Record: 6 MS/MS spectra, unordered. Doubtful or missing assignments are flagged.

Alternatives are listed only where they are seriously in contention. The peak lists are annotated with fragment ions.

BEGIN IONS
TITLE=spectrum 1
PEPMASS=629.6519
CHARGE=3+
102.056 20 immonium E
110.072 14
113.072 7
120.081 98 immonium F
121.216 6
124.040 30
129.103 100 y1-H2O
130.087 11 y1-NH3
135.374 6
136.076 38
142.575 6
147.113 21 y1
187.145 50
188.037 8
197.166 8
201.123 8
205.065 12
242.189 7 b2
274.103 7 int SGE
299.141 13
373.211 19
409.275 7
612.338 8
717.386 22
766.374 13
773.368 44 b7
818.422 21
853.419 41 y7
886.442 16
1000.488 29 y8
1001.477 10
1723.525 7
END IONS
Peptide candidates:
  KLSGEEEIFSSNFRDK with an M+1 precursor [90%]
Intensity explained: 53%
Protein match: Type II restriction enzyme BsuMI component YdiS (ydiS, O34885)

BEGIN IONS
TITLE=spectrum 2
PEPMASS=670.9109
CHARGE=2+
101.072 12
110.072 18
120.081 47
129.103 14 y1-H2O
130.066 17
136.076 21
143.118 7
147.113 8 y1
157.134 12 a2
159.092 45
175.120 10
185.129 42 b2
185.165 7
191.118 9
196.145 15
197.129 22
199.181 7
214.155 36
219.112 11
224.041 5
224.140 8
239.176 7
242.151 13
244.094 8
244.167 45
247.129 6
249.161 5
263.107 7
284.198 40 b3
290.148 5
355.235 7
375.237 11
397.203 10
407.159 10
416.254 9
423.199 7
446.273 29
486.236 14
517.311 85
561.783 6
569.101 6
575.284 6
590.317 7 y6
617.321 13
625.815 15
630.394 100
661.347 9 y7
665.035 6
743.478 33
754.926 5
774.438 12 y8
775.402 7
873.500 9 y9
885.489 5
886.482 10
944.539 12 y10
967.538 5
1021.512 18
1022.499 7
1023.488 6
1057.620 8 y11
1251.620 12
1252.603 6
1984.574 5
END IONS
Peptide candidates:
  IAVLAVLASVAADK [99%]
Intensity explained: 17%
Protein match: Glutamine--fructose-6-phosphate aminotransferase [isomerizing] (glmS, P0CI73)

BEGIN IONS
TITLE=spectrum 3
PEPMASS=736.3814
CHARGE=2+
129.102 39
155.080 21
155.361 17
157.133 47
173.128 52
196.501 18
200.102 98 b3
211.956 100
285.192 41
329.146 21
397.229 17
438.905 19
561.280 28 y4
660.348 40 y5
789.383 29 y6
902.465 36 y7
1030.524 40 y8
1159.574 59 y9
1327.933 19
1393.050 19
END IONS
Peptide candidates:
  AGAIEQLEVWGE[+14.0157]R [80%]
  AGAIEQLEVWGER[+14.0157] [5%]
The doubt is over which residue is modified.
Protein match: Signal recognition particle receptor FtsY (ftsY, P51835)

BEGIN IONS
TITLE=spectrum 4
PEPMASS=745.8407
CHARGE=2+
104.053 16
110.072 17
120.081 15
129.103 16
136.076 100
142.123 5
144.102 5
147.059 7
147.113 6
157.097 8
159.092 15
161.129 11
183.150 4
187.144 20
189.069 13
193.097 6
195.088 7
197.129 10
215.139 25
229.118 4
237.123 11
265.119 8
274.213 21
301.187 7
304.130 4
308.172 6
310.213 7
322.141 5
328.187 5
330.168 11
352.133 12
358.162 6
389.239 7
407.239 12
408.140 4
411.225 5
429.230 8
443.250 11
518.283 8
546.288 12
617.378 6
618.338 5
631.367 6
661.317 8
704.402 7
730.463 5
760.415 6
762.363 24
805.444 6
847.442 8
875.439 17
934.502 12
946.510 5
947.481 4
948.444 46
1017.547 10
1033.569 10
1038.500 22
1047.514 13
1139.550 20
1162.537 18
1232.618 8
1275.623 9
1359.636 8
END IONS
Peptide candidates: unassigned

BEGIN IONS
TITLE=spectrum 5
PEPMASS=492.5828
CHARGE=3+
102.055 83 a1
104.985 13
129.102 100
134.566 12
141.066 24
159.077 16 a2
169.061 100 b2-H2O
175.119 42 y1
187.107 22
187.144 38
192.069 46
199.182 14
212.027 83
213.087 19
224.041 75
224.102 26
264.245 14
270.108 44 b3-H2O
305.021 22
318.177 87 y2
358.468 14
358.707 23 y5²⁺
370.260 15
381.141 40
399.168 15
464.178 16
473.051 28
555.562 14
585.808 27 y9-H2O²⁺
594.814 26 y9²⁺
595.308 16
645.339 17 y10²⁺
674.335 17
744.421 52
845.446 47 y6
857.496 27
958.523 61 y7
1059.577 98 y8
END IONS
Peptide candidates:
  EGTETIERLEE[+14.0157]R [80%]
  EGTETIERLE[+14.0157]ER [5%]
The doubt is over which residue is modified.
Protein match: DNA-directed RNA polymerase subunit beta' (rpoC, P37871)

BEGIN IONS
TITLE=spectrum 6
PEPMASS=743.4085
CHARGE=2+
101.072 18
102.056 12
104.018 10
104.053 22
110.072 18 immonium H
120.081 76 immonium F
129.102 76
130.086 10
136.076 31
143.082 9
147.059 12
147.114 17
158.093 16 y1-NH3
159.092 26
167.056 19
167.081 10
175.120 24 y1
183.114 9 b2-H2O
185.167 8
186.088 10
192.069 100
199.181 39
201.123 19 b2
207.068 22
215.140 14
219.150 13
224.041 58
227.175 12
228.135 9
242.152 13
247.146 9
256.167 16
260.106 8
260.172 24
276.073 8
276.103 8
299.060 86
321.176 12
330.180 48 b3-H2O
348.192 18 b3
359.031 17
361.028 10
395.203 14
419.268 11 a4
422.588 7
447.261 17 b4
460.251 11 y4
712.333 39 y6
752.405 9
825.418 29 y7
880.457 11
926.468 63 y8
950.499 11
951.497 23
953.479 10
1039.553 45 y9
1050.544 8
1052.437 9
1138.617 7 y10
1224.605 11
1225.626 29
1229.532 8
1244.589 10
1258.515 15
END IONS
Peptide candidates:
  ISFVITIHDAE[+14.0157]AR [60%]

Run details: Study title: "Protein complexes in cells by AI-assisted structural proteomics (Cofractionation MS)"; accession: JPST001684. Origin (species): Bacillus subtilis subsp. subtilis str. 168. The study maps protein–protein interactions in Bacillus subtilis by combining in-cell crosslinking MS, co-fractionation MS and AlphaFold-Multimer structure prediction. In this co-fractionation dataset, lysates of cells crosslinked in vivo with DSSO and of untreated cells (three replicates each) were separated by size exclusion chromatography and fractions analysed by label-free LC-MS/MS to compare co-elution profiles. The protein sample was treated with trypsin for digestion. Which instrument? Q Exactive.